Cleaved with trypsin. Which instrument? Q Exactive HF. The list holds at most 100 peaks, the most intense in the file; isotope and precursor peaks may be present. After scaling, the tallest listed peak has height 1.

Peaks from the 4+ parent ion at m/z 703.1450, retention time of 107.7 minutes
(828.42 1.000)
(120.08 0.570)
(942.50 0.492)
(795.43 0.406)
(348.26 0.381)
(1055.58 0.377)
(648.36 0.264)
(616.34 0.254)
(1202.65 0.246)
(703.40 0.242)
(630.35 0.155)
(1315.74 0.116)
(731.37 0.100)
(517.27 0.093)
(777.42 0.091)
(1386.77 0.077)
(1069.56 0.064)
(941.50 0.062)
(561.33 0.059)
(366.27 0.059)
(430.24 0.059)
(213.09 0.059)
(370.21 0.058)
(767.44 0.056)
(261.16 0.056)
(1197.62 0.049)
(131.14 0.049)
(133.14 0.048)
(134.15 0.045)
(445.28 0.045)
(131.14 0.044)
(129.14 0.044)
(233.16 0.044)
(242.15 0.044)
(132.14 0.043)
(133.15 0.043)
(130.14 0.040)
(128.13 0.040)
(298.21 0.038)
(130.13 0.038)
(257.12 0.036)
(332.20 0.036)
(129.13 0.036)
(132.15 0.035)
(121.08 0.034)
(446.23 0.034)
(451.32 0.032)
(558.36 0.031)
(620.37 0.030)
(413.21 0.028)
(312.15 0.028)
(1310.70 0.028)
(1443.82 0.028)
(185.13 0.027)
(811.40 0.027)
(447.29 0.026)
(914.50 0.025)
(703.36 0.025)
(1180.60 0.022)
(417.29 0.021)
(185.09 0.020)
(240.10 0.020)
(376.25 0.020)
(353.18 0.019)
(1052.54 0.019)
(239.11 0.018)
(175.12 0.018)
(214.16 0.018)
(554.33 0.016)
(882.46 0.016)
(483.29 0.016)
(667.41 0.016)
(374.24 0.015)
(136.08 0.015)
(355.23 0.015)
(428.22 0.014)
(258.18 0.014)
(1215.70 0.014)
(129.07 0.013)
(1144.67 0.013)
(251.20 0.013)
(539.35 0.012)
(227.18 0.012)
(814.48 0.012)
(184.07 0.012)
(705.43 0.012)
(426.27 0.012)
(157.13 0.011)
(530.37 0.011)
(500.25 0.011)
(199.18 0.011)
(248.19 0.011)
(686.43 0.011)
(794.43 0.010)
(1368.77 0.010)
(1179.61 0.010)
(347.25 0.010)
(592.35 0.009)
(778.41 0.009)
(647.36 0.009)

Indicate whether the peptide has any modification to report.
Modified: yes (a TMTpro tag on the N-terminus).

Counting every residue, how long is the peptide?
23 amino acid residues.

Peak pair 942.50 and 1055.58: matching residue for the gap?
Gap 113.08: leucine or isoleucine (L/I), residue mass 113.08.

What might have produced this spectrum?
[TMTpro]-AANSFFLFIALLQQIPDVSPTGR
Match confidence: secure, 99%

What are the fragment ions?
* 175.12 = y1
* 430.24 = y4
* 517.27 = y5
* 616.34 = y6
* 731.37 = y7
* 828.42 = y8
* 941.50 = y9
* 1069.56 = y10
* 1197.62 = y11
* 1310.70 = y12
* 376.25 = b1
* 447.29 = b2
* 561.33 = b3
* 648.36 = b4
* 795.43 = b5
* 942.50 = b6
* 1055.58 = b7
* 1202.65 = b8
* 1315.74 = b9
* 1386.77 = b10
* 413.21 = y4-17
* 500.25 = y5-17
* 811.40 = y8-17
* 1052.54 = y10-17
* 1179.61 = y11-18
* 1180.60 = y11-17
* 630.35 = b4-18
* 777.42 = b5-18
* 778.41 = b5-17
* 1368.77 = b10-18
* 348.26 = a1
* 620.37 = a4
* 767.44 = a5
* 914.50 = a6
* 157.13 = internal-IA-28
* 185.09 = internal-SP
* 185.13 = internal-IA
* 199.18 = internal-LL-28
* 213.09 = internal-PD
* 214.16 = internal-LQ-28
* 227.18 = internal-LL
* 233.16 = internal-FL-28
* 242.15 = internal-LQ
* 257.12 = internal-QQ
* 261.16 = internal-FL
* 298.21 = internal-IAL
* 312.15 = internal-PDV
* 332.20 = internal-FIA
* 355.23 = internal-LLQ
* 370.21 = internal-LQQ
* 374.24 = internal-LFI
* 426.27 = internal-ALLQ
* 445.28 = internal-LFIA
* 483.29 = internal-LLQQ
* 120.08 = imm. F
* 128.13 = tag reporter
* 129.13 = tag reporter
* 129.14 = tag reporter
* 130.13 = tag reporter
* 130.14 = tag reporter
* 131.14 = tag reporter
* 131.14 = tag reporter
* 132.14 = tag reporter
* 132.15 = tag reporter
* 133.14 = tag reporter
* 133.15 = tag reporter
* 134.15 = tag reporter
* 121.08 = imm. F isotope

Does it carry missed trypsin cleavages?
No missed sites.

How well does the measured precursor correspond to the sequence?
Referenced to the computed m/z of 703.1447, the error is +0.4 ppm.

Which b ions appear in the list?
b1, b2, b3, b4, b5, b6, b7, b8, b9 and b10.